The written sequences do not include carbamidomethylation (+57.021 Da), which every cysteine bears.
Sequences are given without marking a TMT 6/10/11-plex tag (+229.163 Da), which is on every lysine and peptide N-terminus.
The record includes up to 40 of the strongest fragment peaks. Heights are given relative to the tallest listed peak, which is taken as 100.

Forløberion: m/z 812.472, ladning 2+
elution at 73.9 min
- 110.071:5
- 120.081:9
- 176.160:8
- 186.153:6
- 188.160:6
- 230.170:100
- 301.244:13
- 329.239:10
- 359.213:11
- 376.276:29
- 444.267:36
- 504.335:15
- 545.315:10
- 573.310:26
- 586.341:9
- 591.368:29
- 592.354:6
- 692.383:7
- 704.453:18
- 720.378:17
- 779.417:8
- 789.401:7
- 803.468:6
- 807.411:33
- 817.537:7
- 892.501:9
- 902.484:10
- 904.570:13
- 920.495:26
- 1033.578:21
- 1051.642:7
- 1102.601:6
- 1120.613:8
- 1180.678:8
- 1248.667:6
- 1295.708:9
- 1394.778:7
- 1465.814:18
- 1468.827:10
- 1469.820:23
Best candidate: VDEFSLLSQK (prob. 99%)
Monoisotopic mass: 1622.9285 Da
Intensity explained: 82%
Bond coverage: 9 of 9
Protein match: HL08109p (Acaa, Q9VL70)
Organism: Drosophila melanogaster
Neutral mass: 1622.929 Da
Order not shown by the fragments: none
Labelled peaks:
tag ion: 230.170
b(2): 444.267
b(5): 807.411
y(1): 376.276
y(3): 591.368
b(3): 573.310
b(6): 920.495
b(7): 1033.578
y(4): 704.453
b(4): 720.378
y(2): 504.335
y(6): 904.570
a(1): 301.244
b(6)-H2O: 902.484
b(1): 329.239
a(3): 545.315
a(6): 892.501
y(9): 1295.708
F immonium: 120.081
y(8): 1180.678
a(5): 779.417
b(8): 1120.613
a(4): 692.383
y(7): 1051.642
y(5): 817.537
b(5)-H2O: 789.401
b(9): 1248.667
b(8)-H2O: 1102.601
precursor-H2O^2+: 803.468

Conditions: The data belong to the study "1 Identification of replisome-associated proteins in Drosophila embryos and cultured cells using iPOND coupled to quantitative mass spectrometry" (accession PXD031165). The sample under study is from Drosophila melanogaster. Enzymatic digestion was performed using trypsin. Note that fragmentation was by HCD.